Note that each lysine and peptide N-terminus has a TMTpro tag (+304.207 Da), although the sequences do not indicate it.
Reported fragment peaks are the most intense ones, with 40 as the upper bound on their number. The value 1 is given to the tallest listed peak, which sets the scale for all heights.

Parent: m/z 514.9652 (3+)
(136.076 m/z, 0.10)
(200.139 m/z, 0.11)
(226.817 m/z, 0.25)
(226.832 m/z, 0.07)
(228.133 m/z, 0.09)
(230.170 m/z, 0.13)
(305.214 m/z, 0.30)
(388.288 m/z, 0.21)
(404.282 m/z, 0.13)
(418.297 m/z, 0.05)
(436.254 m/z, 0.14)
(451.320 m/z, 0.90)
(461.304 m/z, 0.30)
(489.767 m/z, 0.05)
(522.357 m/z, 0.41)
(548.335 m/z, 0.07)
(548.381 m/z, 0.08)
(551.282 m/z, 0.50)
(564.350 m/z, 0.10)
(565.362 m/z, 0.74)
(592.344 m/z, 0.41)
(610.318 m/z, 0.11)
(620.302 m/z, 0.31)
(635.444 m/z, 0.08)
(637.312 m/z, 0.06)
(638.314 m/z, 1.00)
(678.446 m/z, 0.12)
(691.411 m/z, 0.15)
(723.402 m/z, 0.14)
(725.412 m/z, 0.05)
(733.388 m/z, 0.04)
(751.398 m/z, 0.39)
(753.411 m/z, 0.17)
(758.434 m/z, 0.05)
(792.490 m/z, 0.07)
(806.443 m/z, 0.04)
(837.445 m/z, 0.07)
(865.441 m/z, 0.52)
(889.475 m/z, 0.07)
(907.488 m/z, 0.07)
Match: MDSLNLNK (high)
Formula: C54[13C]14H117N13[15N]4O20S
Calculated mass: 1541.8733 Da
Precursor error: +0.3 ppm
Share of listed intensity explained: 65%
Backbone bonds with an ion: 7 of 7
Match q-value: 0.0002
Precursor neutral mass: 1541.874 Da
Residues whose order the peaks leave open: none
Peak labels:
451.32: y1
565.36: y2
678.45: y3
792.49: y4
436.25: b1
551.28: b2
638.31: b3
751.40: b4
865.44: b5
548.34: y2-NH3
620.30: b3-H2O
733.39: b4-H2O
610.32: a3
723.40: a4
837.45: a5
200.14: internal LN-CO
228.13: internal LN
305.21: cleaved tag

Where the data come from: Digestion: trypsin. The instrument in this experiment was Orbitrap Fusion Lumos.